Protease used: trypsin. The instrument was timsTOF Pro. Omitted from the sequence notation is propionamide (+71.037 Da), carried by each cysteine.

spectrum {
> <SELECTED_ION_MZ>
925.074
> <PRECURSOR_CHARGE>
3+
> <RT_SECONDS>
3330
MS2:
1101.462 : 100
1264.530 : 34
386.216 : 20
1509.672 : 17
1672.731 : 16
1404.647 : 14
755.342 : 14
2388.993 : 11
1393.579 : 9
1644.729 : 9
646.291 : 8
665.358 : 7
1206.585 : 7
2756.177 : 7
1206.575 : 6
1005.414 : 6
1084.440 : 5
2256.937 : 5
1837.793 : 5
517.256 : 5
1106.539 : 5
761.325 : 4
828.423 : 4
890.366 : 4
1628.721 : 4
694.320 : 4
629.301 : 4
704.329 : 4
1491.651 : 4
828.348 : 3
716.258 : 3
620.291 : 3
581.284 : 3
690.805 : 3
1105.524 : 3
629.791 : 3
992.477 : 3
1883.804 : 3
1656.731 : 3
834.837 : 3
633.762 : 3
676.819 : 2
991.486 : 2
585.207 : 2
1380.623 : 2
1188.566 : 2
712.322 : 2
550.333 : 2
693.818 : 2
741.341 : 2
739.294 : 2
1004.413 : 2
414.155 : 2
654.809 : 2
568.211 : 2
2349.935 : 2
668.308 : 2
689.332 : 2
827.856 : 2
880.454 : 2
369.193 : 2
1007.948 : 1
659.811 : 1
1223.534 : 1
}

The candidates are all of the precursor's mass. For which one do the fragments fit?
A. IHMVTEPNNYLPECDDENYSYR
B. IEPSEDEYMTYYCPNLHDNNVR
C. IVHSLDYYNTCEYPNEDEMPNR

Answer: C

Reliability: secure, 99%
Explained peaks:
369.193 y3-17
386.216 y3
517.256 y4
550.333 b5
646.291 y5
665.358 b6
690.805 b11^2
716.258 int. PNEDEM
755.342 b12^2
761.325 y6
827.856 b13-18^2
828.348 b13-17^2
828.423 b7
834.837 y13^2
890.366 y7
991.486 b8
1004.413 y8
1084.440 y9-17
1101.462 y9
1105.524 b9
1188.566 b10-18
1206.575 b10
1264.530 y10
1380.623 b11
1393.579 y11
1491.651 b12-18
1509.672 b12
1644.729 a13
1672.731 b13
1883.804 b15
2256.937 b18